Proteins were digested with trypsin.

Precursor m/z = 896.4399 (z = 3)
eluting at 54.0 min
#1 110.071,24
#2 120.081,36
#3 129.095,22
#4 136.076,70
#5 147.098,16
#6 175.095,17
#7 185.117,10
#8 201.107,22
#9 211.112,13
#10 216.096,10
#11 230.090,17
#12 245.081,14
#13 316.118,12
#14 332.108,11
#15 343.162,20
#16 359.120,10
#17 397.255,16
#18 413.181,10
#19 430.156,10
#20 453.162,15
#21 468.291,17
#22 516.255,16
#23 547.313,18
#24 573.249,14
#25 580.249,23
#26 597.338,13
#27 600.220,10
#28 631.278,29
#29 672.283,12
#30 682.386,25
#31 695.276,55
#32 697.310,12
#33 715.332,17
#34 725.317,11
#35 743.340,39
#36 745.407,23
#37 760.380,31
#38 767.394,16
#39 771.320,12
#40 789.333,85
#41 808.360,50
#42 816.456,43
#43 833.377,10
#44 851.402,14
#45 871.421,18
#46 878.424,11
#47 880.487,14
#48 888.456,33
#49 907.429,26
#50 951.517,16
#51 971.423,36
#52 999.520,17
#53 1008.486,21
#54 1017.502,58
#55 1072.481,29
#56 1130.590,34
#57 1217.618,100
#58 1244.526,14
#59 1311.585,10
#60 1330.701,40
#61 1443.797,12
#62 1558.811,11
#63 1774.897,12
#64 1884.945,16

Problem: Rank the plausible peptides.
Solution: LNDEAELQSEDLLSLEQYEAHLK
P(correct): 99%

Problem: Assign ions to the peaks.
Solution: 110.07 is immonium H, 136.08 is immonium Y, 211.11 is b2-17, 332.11 is SED internal, 343.16 is b3, 359.12 is NDE internal, 397.26 is y3, 430.16 is NDEA internal, 468.29 is y4, 597.34 is y5, 672.28 is b6, 871.42 is y7-17, 888.46 is y7, 999.52 is y17-18^2, 1017.50 is y8, 1130.59 is y9, 1217.62 is y10, 1244.53 is b11, 1330.70 is y11, 1443.80 is y12, 1558.81 is y13, 1774.90 is y15, 1884.95 is y16-18